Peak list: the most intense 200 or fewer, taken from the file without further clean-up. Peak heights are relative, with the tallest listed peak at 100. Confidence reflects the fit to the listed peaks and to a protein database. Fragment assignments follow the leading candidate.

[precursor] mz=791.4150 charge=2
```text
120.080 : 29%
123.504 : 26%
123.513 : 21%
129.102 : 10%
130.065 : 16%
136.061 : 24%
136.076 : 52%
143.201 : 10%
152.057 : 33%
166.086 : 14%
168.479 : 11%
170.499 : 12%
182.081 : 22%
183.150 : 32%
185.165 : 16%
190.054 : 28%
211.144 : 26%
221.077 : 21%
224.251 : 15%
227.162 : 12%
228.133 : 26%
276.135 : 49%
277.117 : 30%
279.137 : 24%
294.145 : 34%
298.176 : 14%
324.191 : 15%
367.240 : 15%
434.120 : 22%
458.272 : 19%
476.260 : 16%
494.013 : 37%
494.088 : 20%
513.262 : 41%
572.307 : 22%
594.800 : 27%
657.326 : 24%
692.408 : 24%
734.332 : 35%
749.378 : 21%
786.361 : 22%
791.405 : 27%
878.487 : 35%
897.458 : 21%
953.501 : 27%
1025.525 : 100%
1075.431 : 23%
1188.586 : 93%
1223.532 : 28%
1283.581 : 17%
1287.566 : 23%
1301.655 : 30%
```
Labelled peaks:
y1 +Y 182.081
b3 +RPL 367.240
b6 +PLD 692.408
b7 +W 878.487
b8 +M(+15.99) 1025.525
b8(2+) 513.262
b9 +Y 1188.586
b9(2+) 594.800
b10 +L 1301.655
precursor(2+) 791.405
Y immonium 136.076
Interpretation: RPLPLDWM(+15.99)YLVY
Chance of being right: 0.99
Other contenders: nothing close
Chemical formula: C77H112N16O18S | Monoisotopic mass: 1580.8061 Da | Matched intensity: 34% | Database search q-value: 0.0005 | Organism: Homo sapiens | Stretches of unproven order: R1-L3, P4-D6

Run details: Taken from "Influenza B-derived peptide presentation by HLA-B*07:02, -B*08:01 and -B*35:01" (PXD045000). Derived from Homo sapiens. Experimental condition: strain: C1R.B*35:01; material: B-lymphoblastoid cells; genotype: transfected with HLA-B*35:01; treatment: uninfected; extract: HLA class I peptides immunopurified with W6/32 antibody; fraction: pool 4. There was no protease digestion in this experiment. The spectra were recorded on Q Exactive.